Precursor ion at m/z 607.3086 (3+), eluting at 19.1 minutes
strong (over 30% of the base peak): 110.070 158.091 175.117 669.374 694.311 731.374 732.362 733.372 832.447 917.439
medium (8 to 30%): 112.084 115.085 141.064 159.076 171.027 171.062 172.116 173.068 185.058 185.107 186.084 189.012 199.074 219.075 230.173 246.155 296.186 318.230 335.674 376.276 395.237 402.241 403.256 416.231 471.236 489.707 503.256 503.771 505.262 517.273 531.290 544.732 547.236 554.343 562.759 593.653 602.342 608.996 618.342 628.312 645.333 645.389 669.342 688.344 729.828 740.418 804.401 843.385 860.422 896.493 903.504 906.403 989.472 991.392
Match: (tmt)-M(ox)QIDVAGQSQDVQR (99%)
Modified residues: a TMT 6/10/11-plex tag on the N-terminus and oxidation on M1 | Molecular formula: C71[13C]4H127N22[15N]O27S | Precursor mass error: -3.1 ppm | Bonds covered: 11 of 13 | Source protein: Vesicle-fusing ATPase (HaLaN_24457, A0A699ZWI1) | Residues: 68-81 | Observed mass: 1818.904 Da
Fragment matches: y1 at 175.12, y3 at 402.24, y4 at 517.27, y5 at 645.33, y6 at 732.36, y7 at 860.42, y8 at 917.44, b2 at 505.26, b3 at 618.34, b4 at 733.37, b5 at 832.45, y1-NH3 at 158.09, y5-NH3 at 628.31, y7-NH3 at 843.39, b4-CH4SO at 669.37

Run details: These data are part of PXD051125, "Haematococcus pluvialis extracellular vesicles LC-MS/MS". The study profiles the proteins of extracellular vesicles isolated from the culture medium of the microalga Haematococcus pluvialis at three growth stages (green vegetative motile, green nonmotile, red nonmotile cyst), grown under high light and sodium acetate stress. Two biological replicates per stage were TMT-labelled, pooled, and fractionated by HPLC before LC-MS/MS. The sample: organism: Haematococcus pluvialis; material: extracellular vesicles from culture medium; treatment: high light (350 µmol/m2/s) and sodium acetate (45 mM) stress; extract: exosome protein extraction kit, tryptic peptides; method: TMT labelling, HPLC fractionation, LC-MS/MS. The proteins were cleaved with trypsin.